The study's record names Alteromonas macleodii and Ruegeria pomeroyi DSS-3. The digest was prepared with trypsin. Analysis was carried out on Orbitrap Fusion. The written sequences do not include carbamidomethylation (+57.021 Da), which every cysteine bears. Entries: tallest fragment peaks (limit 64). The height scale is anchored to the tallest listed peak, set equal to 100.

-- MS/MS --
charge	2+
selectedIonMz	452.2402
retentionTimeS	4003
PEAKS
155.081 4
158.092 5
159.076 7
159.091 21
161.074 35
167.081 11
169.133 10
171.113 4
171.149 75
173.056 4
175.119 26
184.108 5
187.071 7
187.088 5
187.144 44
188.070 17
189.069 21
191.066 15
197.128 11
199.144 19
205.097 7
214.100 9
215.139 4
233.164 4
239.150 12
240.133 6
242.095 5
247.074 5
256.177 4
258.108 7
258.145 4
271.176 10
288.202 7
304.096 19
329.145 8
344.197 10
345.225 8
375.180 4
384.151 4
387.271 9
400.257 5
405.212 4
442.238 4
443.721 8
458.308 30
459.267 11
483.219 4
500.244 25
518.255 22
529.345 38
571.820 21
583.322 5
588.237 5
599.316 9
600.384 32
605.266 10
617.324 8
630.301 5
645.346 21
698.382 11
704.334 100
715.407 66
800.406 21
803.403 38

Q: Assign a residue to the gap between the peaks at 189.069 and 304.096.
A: The gap comes to 115.027. The residue that fits is aspartate (D), residue mass 115.027.

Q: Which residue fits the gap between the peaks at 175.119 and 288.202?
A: The residue matching the gap of 113.083 is leucine or isoleucine (L/I), residue mass 113.084.

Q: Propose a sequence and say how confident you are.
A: GMDAAAVLR
Match confidence: 99%
Also possible: -

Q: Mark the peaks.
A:
* 175.12 = y1
* 288.20 = y2
* 387.27 = y3
* 458.31 = y4
* 529.35 = y5
* 600.38 = y6
* 715.41 = y7
* 189.07 = b2
* 304.10 = b3
* 158.09 = y1-NH3
* 271.18 = y2-NH3
* 698.38 = y7-NH3
* 161.07 = a2
* 443.72 = precursor-NH3 2+
* 258.11 = int. DAA
* 329.15 = int. DAAA

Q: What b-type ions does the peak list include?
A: b2 and b3.